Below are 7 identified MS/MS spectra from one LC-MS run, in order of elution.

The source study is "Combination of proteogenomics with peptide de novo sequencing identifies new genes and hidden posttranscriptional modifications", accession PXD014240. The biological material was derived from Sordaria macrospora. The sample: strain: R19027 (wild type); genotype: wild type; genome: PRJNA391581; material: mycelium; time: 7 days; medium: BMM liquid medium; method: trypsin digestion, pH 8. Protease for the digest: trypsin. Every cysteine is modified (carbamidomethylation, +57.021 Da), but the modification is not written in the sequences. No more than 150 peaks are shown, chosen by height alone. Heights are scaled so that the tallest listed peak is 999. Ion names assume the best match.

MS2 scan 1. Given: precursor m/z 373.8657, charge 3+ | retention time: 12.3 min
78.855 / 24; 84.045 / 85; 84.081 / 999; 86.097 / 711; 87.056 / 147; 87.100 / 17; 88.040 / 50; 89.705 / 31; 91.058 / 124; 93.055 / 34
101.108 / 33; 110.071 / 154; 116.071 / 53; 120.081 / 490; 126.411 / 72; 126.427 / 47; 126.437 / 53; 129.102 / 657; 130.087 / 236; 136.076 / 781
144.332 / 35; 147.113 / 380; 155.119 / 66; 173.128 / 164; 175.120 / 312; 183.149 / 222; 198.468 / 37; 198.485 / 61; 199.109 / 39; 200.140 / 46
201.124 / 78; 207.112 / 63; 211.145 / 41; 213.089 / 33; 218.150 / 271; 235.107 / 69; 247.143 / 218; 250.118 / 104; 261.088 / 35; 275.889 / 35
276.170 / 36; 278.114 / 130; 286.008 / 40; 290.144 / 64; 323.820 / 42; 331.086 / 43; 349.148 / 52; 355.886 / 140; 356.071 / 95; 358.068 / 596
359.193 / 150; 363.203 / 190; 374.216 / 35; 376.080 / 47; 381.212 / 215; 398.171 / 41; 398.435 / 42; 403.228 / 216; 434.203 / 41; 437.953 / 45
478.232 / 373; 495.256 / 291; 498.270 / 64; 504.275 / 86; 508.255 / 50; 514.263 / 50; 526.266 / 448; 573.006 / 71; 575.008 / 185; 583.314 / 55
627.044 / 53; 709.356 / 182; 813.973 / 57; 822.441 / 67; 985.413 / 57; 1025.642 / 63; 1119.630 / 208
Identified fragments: immonium K-NH3 (84.081), immonium N (87.056), a1 (101.108), y1-H2O (129.102), y1-NH3 (130.087), immonium Y (136.076), y1 (147.113), y2-H2O (200.140), y2-NH3 (201.124), y2 (218.150), int. NYA (349.148), b3 (363.203), y3 (381.212), int. YAY (398.171), y4-NH3 (478.232), y4 (495.256), a4 (498.270), b4-H2O (508.255), b4 (526.266)
Putative peptide: KYAYVNYAK
Assignment confidence: 99%
Also possible: none
Formula: C54H78N12O14 | Species: Sordaria macrospora | Precursor neutral mass: 1118.575 Da

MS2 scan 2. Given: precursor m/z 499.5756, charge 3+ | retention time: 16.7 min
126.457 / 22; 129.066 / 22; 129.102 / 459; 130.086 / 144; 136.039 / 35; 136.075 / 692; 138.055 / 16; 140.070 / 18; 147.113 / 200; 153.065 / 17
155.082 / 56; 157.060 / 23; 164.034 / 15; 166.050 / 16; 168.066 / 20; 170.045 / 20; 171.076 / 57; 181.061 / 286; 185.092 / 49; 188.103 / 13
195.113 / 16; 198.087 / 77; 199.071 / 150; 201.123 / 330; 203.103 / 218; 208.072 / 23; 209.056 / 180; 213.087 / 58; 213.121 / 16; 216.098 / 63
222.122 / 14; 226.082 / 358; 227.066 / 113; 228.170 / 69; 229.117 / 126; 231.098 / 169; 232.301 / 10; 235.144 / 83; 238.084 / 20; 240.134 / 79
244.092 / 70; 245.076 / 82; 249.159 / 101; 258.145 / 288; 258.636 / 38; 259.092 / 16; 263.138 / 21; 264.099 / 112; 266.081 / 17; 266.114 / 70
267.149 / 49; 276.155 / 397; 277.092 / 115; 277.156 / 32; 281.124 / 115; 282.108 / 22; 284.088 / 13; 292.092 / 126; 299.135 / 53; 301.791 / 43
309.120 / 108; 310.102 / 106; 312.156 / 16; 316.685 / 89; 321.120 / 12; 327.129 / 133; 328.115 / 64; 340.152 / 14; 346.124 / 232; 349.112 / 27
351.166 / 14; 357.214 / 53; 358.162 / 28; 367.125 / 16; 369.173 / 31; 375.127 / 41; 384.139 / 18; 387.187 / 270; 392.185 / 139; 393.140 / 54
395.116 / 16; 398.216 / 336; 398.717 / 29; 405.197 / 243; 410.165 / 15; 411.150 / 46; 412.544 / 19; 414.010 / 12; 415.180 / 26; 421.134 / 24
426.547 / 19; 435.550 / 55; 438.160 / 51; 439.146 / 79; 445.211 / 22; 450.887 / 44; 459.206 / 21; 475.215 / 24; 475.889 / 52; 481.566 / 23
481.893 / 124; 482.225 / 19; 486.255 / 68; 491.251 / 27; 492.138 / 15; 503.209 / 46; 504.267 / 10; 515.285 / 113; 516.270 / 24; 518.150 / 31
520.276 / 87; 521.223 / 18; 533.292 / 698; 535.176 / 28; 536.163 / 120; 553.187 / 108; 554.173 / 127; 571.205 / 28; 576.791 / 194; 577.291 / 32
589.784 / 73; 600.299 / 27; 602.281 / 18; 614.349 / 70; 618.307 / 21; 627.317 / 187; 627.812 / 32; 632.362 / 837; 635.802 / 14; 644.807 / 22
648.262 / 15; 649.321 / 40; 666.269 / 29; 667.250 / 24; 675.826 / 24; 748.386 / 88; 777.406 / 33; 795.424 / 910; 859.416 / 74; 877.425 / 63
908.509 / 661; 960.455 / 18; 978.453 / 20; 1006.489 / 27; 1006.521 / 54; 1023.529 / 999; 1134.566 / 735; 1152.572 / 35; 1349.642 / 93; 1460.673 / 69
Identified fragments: y1-H2O (129.102), y1-NH3 (130.086), immonium Y (136.075), y1 (147.113), int. DL-CO (201.123), y3^2+ (203.103), int. TE-H2O (213.087), a2 (216.098), b2-H2O (226.082), b2-NH3 (227.066), int. VK (228.170), int. DL (229.117), int. TE (231.098), int. YV-CO (235.144), b2 (244.092), int. ED (245.076), int. LY-CO (249.159), y2-H2O (258.145), y4-NH3^2+ (258.636), int. EE (259.092), int. YV (263.138), y4^2+ (267.149), y2 (276.155), int. LY (277.156), y5^2+ (316.685), b3-H2O (327.129), b3-NH3 (328.115), int. EDL-H2O (340.152), int. TED (346.124), int. VKE (357.214), int. EDL (358.162), y3-H2O (387.187), y6^2+ (398.216), y6^2+ isotope (398.717), y3 (405.197), int. TEDL (459.206), int. VKEE (486.255), int. DLYV (491.251), y4-H2O (515.285), y4-NH3 (516.270), int. YVKE (520.276), int. EDLY (521.223), y4 (533.292), b5-H2O (571.205), y9^2+ (576.791), y9^2+ isotope (577.291), b10-H2O^2+ (602.281), y5-H2O (614.349), y10-H2O^2+ (618.307), y10^2+ (627.317), y5 (632.362), y11-NH3^2+ (675.826), y6-H2O (777.406), y6 (795.424), y7 (908.509), y8 (1023.529), y9-H2O (1134.566), y9 (1152.572), y11-H2O (1349.642)
Putative peptide: ENTEDLYVKEEK
Assignment confidence: 99%
Also possible: none
Formula: C64H101N15O26 | Species: Sordaria macrospora | Precursor neutral mass: 1495.705 Da

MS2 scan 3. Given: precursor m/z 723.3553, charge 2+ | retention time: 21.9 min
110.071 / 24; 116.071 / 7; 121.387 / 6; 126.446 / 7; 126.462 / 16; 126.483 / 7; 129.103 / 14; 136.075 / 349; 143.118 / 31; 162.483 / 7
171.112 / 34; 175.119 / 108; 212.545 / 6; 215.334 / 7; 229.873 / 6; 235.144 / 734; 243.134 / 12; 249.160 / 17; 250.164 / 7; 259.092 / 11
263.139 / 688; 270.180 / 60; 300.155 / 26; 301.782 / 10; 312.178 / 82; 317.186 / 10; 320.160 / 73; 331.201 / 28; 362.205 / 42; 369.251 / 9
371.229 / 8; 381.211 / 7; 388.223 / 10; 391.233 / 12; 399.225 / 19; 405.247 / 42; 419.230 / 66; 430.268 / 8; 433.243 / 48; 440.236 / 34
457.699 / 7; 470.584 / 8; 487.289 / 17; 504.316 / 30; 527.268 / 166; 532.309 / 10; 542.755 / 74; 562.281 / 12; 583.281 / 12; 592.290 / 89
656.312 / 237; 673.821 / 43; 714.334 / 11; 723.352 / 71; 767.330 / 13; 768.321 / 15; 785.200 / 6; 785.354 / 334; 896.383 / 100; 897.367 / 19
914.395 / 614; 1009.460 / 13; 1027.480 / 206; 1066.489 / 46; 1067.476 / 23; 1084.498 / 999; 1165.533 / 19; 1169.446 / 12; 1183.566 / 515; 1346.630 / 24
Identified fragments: immonium H (110.071), immonium Y (136.075), int. GL-CO (143.118), int. GL (171.112), y1 (175.119), a2 (235.144), int. LE (243.134), int. EE (259.092), b2 (263.139), int. VGL (270.180), int. GLE (300.155), y2 (312.178), int. YVG (320.160), b3 (362.205), a4 (391.233), int. VGLE (399.225), b4 (419.230), int. YVGL (433.243), y3 (440.236), y7^2+ (457.699), a5 (504.316), y4 (527.268), b5 (532.309), y9^2+ (542.755), y10-H2O^2+ (583.281), y10^2+ (592.290), y5 (656.312), y11^2+ (673.821), parent^2+ (723.352), y6-NH3 (768.321), y6 (785.354), y7-H2O (896.383), y7-NH3 (897.367), y7 (914.395), y8-H2O (1009.460), y8 (1027.480), y9-H2O (1066.489), y9-NH3 (1067.476), y9 (1084.498), y10 (1183.566), y11 (1346.630)
Putative peptide: VYVGLEEESQHR
Assignment confidence: 99%
Also possible: none
Formula: C62H96N18O22 | Species: Sordaria macrospora | Precursor neutral mass: 1444.696 Da

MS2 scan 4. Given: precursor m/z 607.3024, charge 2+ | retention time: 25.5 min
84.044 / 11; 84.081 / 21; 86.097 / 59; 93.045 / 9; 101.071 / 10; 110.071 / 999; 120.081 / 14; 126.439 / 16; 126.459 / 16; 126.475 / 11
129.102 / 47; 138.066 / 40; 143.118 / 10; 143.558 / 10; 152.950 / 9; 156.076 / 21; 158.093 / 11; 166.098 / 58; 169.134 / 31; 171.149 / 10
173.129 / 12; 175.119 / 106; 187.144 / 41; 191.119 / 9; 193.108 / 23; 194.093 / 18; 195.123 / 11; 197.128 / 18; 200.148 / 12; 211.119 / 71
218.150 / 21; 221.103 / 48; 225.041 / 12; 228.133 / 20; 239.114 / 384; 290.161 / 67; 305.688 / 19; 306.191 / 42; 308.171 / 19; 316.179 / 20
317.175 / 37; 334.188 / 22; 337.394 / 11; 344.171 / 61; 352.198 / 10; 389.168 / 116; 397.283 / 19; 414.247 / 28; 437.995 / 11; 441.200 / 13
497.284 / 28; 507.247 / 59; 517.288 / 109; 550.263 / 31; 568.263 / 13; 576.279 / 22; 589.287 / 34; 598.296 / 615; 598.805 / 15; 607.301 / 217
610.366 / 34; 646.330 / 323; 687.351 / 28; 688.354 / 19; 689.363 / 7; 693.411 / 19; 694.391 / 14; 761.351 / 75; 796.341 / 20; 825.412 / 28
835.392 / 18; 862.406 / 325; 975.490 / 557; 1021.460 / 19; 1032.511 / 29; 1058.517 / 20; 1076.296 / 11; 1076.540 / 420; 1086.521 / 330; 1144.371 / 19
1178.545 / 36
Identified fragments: immonium E-H2O (84.044), immonium L/I (86.097), immonium H (110.071), y1-NH3 (158.093), y1 (175.119), a2 (211.119), b2-H2O (221.103), b2 (239.114), b3-H2O (334.188), y2-NH3 (344.171), b3 (352.198), y4 (517.288), b5-H2O (550.263), parent-H2O^2+ (598.296), parent^2+ (607.301), y5 (646.330), y6 (761.351), b8-H2O (835.392), y7 (862.406), y8 (975.490), y9 (1076.540)
Putative peptide: HTITDEGVWR
Assignment confidence: 99%
Also possible: none
Formula: C53H80N16O17 | Species: Sordaria macrospora | Precursor neutral mass: 1212.590 Da

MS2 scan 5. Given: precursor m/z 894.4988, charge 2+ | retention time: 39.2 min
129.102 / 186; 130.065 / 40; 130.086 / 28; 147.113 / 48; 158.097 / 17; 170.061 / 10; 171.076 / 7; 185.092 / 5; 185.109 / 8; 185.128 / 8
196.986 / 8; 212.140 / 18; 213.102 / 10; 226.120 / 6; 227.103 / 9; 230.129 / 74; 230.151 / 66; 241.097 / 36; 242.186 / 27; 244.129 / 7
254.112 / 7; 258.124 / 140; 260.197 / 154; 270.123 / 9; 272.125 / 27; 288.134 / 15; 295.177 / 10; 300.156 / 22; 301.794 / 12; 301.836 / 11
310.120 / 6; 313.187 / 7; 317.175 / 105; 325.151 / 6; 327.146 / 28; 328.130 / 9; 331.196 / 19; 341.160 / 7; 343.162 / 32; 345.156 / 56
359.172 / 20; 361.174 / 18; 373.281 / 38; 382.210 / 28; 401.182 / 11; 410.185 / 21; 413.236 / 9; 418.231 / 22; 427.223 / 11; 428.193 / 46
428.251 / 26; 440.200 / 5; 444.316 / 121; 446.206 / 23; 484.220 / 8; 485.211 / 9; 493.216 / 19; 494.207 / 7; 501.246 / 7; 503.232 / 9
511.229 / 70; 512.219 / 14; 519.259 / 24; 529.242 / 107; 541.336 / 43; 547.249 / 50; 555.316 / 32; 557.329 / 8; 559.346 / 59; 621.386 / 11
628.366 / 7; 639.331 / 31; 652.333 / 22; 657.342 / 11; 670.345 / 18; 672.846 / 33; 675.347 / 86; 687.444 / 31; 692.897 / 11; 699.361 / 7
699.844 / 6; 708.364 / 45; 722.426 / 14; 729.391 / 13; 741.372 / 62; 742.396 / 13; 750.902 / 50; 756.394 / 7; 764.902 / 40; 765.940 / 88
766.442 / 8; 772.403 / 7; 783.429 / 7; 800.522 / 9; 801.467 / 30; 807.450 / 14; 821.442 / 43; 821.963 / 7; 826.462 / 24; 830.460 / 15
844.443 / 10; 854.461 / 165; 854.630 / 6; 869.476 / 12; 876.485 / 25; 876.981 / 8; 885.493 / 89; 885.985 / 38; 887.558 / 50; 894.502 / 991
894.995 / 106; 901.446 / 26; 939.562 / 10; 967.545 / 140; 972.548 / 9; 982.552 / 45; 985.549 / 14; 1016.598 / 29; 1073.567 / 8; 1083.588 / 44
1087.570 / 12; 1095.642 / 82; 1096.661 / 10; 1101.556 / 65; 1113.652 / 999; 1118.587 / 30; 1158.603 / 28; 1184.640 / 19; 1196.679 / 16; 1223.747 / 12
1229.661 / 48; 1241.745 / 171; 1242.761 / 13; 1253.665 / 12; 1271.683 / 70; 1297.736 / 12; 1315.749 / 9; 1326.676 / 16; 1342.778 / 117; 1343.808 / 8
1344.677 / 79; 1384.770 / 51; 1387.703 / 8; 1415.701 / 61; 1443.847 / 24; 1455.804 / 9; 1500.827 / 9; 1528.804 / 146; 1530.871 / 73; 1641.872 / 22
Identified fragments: y1-H2O (129.102), y1-NH3 (130.086), y1 (147.113), int. AI (185.128), int. TK-H2O (212.140), int. PE (227.103), a2 (230.129), int. TK (230.151), y2-H2O (242.186), int. KD (244.129), b2 (258.124), y2 (260.197), int. DAI (300.156), int. TTK-H2O (313.187), b3-H2O (327.146), int. TTK (331.196), b3 (345.156), int. ASTT (361.174), y3 (373.281), int. STTK (418.231), b4-H2O (428.193), int. TTKP (428.251), y4 (444.316), b4 (446.206), a5 (519.259), b5-H2O (529.242), y5-H2O (541.336), b5 (547.249), int. PESLK (555.316), y10^2+ (557.329), y5 (559.346), y11^2+ (621.386), b6-H2O (657.342), int. PESLKD (670.345), b12^2+ (672.846), b6 (675.347), y6 (687.444), b13-H2O^2+ (699.361), b13-NH3^2+ (699.844), b13^2+ (708.364), y13^2+ (722.426), b14-NH3^2+ (756.394), b14^2+ (764.902), y14^2+ (765.940), y14^2+ isotope (766.442), b7 (772.403), y7 (800.522), y15^2+ (801.467), b15^2+ (821.442), parent-H2O^2+ (885.493), y8 (887.558), parent^2+ (894.502), b8 (901.446), y9 (1016.598), a10 (1073.567), y10-H2O (1095.642), b10 (1101.556), y10 (1113.652), y11-H2O (1223.747), b11 (1229.661), y11 (1241.745), b12-H2O (1326.676), y12 (1342.778), b12 (1344.677), b13 (1415.701), y13 (1443.847), b14 (1528.804), y14 (1530.871), b15 (1641.872)
Putative peptide: WASTTKPESLKDAILK
Assignment confidence: 99%
Also possible: none
Formula: C81H134N20O25 | Species: Sordaria macrospora | Precursor neutral mass: 1786.983 Da

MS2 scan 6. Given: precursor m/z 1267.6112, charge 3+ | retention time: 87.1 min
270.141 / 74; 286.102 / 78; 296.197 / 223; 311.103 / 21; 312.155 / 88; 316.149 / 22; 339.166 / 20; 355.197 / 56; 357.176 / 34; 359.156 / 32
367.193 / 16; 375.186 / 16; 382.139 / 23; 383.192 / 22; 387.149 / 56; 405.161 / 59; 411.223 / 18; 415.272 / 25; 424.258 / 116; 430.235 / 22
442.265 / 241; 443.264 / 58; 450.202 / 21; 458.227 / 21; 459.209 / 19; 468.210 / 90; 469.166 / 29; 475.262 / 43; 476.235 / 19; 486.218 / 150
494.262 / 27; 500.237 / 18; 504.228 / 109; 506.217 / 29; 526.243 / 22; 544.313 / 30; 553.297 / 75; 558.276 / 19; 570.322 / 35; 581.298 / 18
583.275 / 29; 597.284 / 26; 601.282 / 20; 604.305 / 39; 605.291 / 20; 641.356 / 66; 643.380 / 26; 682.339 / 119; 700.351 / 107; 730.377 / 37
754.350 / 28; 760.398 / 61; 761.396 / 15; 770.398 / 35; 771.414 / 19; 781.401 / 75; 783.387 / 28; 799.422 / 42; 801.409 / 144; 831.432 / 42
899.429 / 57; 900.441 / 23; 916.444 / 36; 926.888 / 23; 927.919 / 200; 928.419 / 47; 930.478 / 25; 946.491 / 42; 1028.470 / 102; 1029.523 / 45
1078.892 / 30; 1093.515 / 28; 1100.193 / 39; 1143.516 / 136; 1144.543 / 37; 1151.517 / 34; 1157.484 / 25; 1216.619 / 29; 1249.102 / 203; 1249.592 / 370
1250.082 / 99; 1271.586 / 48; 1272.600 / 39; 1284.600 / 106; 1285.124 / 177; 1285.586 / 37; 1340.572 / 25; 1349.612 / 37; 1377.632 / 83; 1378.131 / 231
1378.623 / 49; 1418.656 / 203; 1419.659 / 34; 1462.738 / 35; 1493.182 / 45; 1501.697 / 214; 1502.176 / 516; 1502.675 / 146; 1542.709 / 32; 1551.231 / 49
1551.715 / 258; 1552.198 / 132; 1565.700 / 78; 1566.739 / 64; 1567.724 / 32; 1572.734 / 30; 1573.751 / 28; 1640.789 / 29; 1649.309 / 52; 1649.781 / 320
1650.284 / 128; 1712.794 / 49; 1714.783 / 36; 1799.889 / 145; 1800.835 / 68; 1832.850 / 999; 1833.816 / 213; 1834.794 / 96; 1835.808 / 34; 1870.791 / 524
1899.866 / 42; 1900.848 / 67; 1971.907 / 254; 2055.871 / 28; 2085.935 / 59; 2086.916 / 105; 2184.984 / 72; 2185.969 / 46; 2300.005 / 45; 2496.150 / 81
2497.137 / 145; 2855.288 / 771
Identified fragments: b3-H2O (270.141), int. PVV (296.197), int. PVD (312.155), b4-H2O (357.176), int. TGEA (359.156), b4 (375.186), int. APVD (383.192), int. TSSE (405.161), int. PVDV (411.223), y4-H2O (424.258), y4 (442.265), int. PVVF (443.264), a5 (476.235), b5-H2O (486.218), b5 (504.228), int. PVVFT (544.313), y5-NH3 (553.297), y5 (570.322), b6-H2O (583.275), int. PVDVDA (597.284), b6 (601.282), y6 (641.356), b7-H2O (682.339), b7 (700.351), y7 (770.398), b8-H2O (781.401), y13^2+ (783.387), b8 (799.422), y8 (899.429), b9 (946.491), y9 (1028.470), b10-H2O (1029.523), y19^2+ (1093.515), y10 (1143.516), y22^2+ (1249.102), y11 (1271.586), y11 isotope (1272.600), y23^2+ (1284.600), y25^2+ (1377.632), b26-H2O^2+ (1378.131), b26-H2O^2+ isotope (1378.623), y12 (1418.656), y12 isotope (1419.659), y27-NH3^2+ (1493.182), y27^2+ (1501.697), y28-NH3^2+ (1542.709), y28^2+ (1551.231), y30-NH3^2+ (1640.789), y30^2+ (1649.309), y14 (1712.794), y33^2+ (1800.835), y17 (1971.907), y18 (2086.916), y22 (2497.137), y26 (2855.288)
Putative peptide: VTSSEPVVFTGEAPVDVDATSFFFKDEEEAQPTPK
Assignment confidence: 99%
Also possible: none
Formula: C171H254N38O60 | Species: Sordaria macrospora | Precursor neutral mass: 3799.812 Da

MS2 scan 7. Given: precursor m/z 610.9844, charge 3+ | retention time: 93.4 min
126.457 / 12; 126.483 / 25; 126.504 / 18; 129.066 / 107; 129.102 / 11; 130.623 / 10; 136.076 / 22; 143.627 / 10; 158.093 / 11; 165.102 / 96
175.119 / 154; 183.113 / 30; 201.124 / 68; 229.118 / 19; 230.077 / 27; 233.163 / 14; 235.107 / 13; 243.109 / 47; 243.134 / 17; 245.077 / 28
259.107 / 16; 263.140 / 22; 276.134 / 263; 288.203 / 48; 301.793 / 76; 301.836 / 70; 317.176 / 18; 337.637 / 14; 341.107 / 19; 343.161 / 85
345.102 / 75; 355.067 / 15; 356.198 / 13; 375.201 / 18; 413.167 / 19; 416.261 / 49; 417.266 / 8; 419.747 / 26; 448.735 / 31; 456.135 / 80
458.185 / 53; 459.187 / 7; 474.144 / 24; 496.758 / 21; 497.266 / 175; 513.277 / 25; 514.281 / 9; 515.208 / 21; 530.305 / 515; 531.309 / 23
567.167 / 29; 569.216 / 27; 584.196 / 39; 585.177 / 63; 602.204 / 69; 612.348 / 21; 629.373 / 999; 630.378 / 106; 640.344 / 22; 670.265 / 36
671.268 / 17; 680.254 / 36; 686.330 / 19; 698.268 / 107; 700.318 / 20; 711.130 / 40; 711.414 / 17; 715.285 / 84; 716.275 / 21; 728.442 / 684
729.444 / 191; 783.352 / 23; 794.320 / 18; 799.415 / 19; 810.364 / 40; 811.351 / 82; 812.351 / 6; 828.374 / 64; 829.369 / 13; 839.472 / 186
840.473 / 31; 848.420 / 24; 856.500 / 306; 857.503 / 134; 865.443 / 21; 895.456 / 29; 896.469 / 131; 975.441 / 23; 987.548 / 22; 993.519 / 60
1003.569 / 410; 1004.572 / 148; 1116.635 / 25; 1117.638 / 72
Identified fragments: b2 (129.066), y1-NH3 (158.093), y1 (175.119), int. DL-CO (201.124), int. DL (229.118), int. DN (230.077), int. NQ (243.109), int. ED (245.077), int. FQ (276.134), y2 (288.203), int. NDL (343.161), int. DND (345.102), int. FQV (375.201), y3 (416.261), y3 isotope (417.266), int. DNDL (458.185), int. DNDL isotope (459.187), int. EDND (474.144), y4-NH3 (513.277), y4-NH3 isotope (514.281), y4 (530.305), y4 isotope (531.309), b6-H2O (584.196), b6-NH3 (585.177), b6 (602.204), y5 (629.373), y5 isotope (630.378), b7-NH3 (698.268), y6-NH3 (711.414), b7 (715.285), y6 (728.442), y6 isotope (729.444), b8-H2O (810.364), b8-NH3 (811.351), b8-NH3 isotope (812.351), b8 (828.374), y7-NH3 (839.472), y7-NH3 isotope (840.473), y7 (856.500), y7 isotope (857.503), b9 (975.441), y8 (1003.569), y8 isotope (1004.572)
Putative peptide: GAEDNDLIFQVVNQLR
Assignment confidence: 99%
Also possible: none
Formula: C79H127N23O27 | Species: Sordaria macrospora | Precursor neutral mass: 1829.931 Da